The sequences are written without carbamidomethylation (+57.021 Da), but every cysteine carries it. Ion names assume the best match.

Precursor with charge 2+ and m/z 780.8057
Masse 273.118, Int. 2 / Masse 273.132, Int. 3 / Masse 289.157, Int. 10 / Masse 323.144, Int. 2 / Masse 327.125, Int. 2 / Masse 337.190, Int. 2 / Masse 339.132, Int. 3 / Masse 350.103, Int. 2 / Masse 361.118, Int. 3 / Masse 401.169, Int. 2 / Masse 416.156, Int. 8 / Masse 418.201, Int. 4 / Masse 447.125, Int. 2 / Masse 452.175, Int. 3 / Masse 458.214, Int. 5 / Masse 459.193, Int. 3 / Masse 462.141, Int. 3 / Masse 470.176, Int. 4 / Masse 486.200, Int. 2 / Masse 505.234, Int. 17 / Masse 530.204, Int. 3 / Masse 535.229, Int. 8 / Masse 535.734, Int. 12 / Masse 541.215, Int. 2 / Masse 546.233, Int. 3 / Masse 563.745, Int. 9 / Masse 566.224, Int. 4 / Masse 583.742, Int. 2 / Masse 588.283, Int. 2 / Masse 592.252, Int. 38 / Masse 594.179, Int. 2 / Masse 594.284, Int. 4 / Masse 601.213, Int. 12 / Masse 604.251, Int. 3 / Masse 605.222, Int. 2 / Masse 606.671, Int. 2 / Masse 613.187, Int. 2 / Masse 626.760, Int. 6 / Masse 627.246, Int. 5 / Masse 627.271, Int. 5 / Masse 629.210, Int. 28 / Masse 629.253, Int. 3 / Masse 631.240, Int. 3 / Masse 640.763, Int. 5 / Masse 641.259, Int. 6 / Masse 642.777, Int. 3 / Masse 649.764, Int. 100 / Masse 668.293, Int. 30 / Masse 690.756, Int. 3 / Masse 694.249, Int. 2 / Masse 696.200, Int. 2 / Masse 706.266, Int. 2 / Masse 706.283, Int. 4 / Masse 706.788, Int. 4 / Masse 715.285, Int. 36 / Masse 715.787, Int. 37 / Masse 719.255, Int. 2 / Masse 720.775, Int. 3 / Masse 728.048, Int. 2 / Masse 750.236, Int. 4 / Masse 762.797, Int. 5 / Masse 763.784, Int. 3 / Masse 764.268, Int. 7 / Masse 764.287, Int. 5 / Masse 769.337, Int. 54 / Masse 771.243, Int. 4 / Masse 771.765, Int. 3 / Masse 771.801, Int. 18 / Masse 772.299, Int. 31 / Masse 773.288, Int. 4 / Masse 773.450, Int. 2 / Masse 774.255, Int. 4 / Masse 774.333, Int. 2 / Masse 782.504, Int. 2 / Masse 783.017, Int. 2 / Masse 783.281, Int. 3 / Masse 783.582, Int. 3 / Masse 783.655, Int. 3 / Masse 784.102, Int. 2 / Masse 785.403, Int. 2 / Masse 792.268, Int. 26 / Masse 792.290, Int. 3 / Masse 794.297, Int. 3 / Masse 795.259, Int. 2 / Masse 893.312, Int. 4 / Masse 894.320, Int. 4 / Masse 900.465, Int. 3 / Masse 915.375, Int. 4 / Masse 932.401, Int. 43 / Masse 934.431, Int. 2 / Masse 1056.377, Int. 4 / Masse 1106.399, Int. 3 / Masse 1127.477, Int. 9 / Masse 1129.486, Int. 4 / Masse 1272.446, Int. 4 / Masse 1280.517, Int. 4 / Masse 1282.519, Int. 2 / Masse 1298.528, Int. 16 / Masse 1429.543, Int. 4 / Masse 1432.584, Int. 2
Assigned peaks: y2 = 289.157, y3 = 418.201, y4 = 505.234, y5 = 668.293, y6 = 769.337, y7 = 932.401, y8(2+) = 535.229, y9(2+) = 563.745, y10(2+) = 592.252, y11 = 1298.528, y11(2+) = 649.764, y12 = 1429.543, y12(2+) = 715.285, b6 = 629.210, b7 = 792.268, b8 = 893.312, b9 = 1056.377, b11 = 1272.446, y3-NH3 = 401.169, y7-NH3 = 915.375, y10-NH3(2+) = 583.742, y11-H2O = 1280.517, y11-H2O(2+) = 640.763, y11-NH3(2+) = 641.259, y12-H2O(2+) = 706.283, b7-H2O = 774.255, a6 = 601.213, precursor-H2O(2+) = 771.801, precursor-NH3(2+) = 772.299, int. GHYT = 459.193, y12-H2O(2+) 13C = 706.788, y12(2+) 13C = 715.787, b8 13C = 894.320
First choice: MMN(+0.98)GGHYTYSENR, firm
PTMs: deamidation on N3
Monoisotopic mass: 1559.6133 Da
Mass error: -10.5 ppm
Share of listed intensity explained: 73%
Neutral mass: 1559.597 Da

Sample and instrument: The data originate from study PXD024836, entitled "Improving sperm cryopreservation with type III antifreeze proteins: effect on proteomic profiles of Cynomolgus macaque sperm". Proteins were subjected to digestion with trypsin. Which instrument? timsTOF Pro.